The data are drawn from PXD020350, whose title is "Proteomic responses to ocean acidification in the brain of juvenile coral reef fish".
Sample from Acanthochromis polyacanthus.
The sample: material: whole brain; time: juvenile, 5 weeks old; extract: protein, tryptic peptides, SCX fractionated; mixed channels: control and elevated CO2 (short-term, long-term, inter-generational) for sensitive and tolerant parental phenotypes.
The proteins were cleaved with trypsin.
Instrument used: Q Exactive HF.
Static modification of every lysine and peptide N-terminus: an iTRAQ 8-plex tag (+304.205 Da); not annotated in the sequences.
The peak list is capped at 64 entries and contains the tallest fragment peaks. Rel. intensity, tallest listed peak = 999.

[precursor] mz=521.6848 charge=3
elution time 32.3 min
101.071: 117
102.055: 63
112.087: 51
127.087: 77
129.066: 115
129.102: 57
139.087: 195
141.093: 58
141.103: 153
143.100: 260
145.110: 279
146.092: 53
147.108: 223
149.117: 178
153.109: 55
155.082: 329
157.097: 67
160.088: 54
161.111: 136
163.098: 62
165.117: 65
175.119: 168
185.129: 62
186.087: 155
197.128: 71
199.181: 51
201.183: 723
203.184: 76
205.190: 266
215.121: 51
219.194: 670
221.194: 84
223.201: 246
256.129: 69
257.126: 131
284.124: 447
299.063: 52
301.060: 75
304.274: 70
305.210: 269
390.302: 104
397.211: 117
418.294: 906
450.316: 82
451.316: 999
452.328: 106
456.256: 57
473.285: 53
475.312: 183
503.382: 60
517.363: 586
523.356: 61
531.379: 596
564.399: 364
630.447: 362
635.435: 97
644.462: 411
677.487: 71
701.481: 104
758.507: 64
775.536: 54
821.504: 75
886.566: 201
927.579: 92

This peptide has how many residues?
Number of residues: 9.

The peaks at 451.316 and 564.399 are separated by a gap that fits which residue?
gap=113.083; residue=leucine or isoleucine (L/I); residue mass=113.084

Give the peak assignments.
[(101.071, "imm. Q"), (257.126, "AGQ internal"), (305.210, "whole tag"), (390.302, "a1"), (418.294, "b1"), (451.316, "y1"), (517.363, "b2"), (564.399, "y2"), (630.447, "b3"), (677.487, "y3"), (701.481, "b4"), (758.507, "b5"), (886.566, "b6")]

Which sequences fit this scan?
* LVIAGQLLK [near certain, 99%]

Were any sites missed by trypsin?
Zero.